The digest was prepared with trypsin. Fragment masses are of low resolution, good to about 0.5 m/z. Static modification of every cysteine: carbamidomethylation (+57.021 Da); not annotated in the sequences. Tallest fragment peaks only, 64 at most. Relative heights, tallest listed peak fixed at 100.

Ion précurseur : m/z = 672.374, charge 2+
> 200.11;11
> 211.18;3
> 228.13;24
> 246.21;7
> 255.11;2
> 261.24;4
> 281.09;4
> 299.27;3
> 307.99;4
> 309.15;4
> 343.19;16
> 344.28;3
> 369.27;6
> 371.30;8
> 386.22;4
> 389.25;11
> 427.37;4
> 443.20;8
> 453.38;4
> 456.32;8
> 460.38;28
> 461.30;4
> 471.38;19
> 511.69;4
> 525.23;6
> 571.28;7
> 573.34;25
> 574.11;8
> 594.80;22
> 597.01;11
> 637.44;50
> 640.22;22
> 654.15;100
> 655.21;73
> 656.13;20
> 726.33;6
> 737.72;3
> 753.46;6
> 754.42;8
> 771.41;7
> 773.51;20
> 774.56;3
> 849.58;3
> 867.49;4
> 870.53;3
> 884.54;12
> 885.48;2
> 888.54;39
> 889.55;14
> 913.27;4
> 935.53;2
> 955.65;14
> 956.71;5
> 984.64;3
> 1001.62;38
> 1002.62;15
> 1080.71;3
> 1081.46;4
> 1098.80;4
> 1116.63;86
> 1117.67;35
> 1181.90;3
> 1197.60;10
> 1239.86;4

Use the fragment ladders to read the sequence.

With a charge of 2+, the precursor at m/z 672.374 amounts to 1342.733 Da as a neutral molecule.

Stepping through the y ions from the C-terminus, beginning from water plus a proton (19.018):
y2 246.21: +227.19 = maybe A + R, or K/Q + V, or L/I + N; order not shown
y 389.25: +143.04 = an unread stretch
y 460.38: +71.13 = A
y 573.34: +112.96 = L/I
y 773.51: +200.17 = maybe A + E, or L/I + S, or T + V; order not shown
y 888.54: +115.03 = D
y 1001.62: +113.08 = L/I
y 1116.63: +115.01 = D
From the last y ion to the intact peptide (MH+): 227.11 = maybe A + R, or K/Q + V, or L/I + N; order not shown

The b series goes from the N-terminus, and its starting value is a proton (1.007):
b2 228.13: +227.12 = maybe A + R, or K/Q + V, or L/I + N; order not shown
b3 343.19: +115.06 = D
b4 456.32: +113.13 = L/I
b5 571.28: +114.96 = D
b7 771.41: +200.13 = maybe A + E, or L/I + S, or T + V; order not shown
b8 884.54: +113.13 = L/I
b9 955.65: +71.11 = A
b11 1197.60: +241.95 = maybe E + L/I, or K/Q + N; order not shown
What is left from the last b ion to MH+ less water: 128.13 = K/Q

Given the precursor mass, the b ion at 1197.60 and the y ion at 246.21 break bonds that are 99.06 apart: V

The steps fix [gap 227.12]DLD[gap 200.13]LA[gap 143.04]V(K/Q), where a mass stands for residues that they leave open. Read L as L or I.

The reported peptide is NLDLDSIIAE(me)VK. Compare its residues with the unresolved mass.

NL accounts for the 227.12 gap (calc. 227.127).
SI accounts for the 200.13 gap (calc. 200.116).
E(me) accounts for the 143.04 gap (calc. 143.058).
Its calculated mass is 1342.734 Da, and the precursor gives 1342.733.

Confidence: 0.90
Peak identities: y2 = 246.21; y3 = 389.25; y4 = 460.38; y5 = 573.34; y7 = 773.51; y8 = 888.54; y9 = 1001.62; y10 = 1116.63; b2 = 228.13; b3 = 343.19; b4 = 456.32; b5 = 571.28; b7 = 771.41; b8 = 884.54; b9 = 955.65; b11 = 1197.60; y3-H2O = 371.30; y4-NH3 = 443.20; y8-H2O = 870.53; y9-NH3 = 984.64; b2-NH3 = 211.18; b6-H2O = 640.22; b7-H2O = 753.46; b7-NH3 = 754.42; b8-NH3 = 867.49; b10-H2O = 1080.71; a2 = 200.11; y4 isotope = 461.30; y7 isotope = 774.56; b8 isotope = 885.48; y8 isotope = 889.55; b9 isotope = 956.71; y9 isotope = 1002.62; y10 isotope = 1117.67